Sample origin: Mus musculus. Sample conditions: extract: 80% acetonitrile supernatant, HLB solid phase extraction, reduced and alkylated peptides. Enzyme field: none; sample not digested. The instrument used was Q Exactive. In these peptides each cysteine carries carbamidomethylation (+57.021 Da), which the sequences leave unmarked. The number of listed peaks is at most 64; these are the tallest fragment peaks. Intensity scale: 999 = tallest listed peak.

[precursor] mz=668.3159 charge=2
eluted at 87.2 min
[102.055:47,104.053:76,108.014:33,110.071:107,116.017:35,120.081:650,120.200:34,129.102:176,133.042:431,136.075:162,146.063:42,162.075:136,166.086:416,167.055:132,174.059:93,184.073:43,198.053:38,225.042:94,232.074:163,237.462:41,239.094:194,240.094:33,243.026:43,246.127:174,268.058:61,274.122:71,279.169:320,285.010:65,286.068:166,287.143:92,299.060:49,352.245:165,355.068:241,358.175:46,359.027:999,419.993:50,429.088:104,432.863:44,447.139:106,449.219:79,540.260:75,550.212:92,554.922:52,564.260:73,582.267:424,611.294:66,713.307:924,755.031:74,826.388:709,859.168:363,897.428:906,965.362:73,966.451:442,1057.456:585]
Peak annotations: 166.086 [y1 +F]; 279.169 [y2 +L]; 174.059 [b1 +(+42.01)-M]; 287.143 [b2 +I]; 358.175 [b3 +A]; 582.267 [b5 +SH]; 713.307 [b6 +M]; 826.388 [b7 +I]; 897.428 [b8 +A]; 449.219 [b8^2]; 1057.456 [b9 +C]; 564.260 [b5-18]; 146.063 [a1]; 232.074 [internal AC]; 246.127 [internal CL-28]; 274.122 [internal CL]; 104.053 [imm. M]; 110.071 [imm. H]; 120.081 [imm. F]; 133.042 [imm. C(cam)]
First choice: (+42.01)-MIASHMIACLF [confident]
Modified residues: acetylation on the N-terminus
Error: -1.0 ppm
Intensity explained: 59%
Cleavages seen: 9 of 10
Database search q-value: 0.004
Organism: Mus musculus
Precursor neutral mass: 1334.617 Da
Order not shown by the fragments: S4-H5